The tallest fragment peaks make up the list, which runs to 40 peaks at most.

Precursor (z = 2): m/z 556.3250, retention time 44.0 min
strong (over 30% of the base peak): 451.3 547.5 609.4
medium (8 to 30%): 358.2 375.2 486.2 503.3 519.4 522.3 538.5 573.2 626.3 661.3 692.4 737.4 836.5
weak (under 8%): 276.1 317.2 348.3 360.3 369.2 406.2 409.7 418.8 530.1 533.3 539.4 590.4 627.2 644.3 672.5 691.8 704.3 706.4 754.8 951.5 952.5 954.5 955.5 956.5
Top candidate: QFVQSAK[TMTpro]
Estimated confidence: 98%
Runners-up: n/a
Chemical formula: C44[13C]7H83N11[15N]2O14
Calculated mass: 1110.6358 Da
Explained intensity: 69%
Bond coverage: 5 of 6
Species: Homo sapiens
Measured neutral mass: 1110.635 Da
Order not shown by the fragments: Q1-F2
Peak labels:
451.3  y1+
522.3  y2+
609.4  y3+
737.4  y4+
369.2  y4++
836.5  y5+
418.8  y5++
276.1  b2+
375.2  b3+
503.3  b4+
590.4  b5+
661.3  b6+
358.2  b3-NH3+
486.2  b4-NH3+
573.2  b5-NH3+
644.3  b6-NH3+
547.5  p-H2O++

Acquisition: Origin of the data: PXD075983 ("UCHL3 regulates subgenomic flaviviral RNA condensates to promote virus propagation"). The sample was sourced from Homo sapiens. Experimental condition: strain: HEK293; material: streptavidin pulldown of cell lysate; extract: biotinylated proteins (BASU proximity labelling, streptavidin enrichment); mixed conditions: ZIKV sfRNA-BoxB or control RNA motif, Zika virus or mock infection. The protease here was trypsin. Acquired on Q Exactive HF with CID. Fragment tolerance: 0.5 m/z.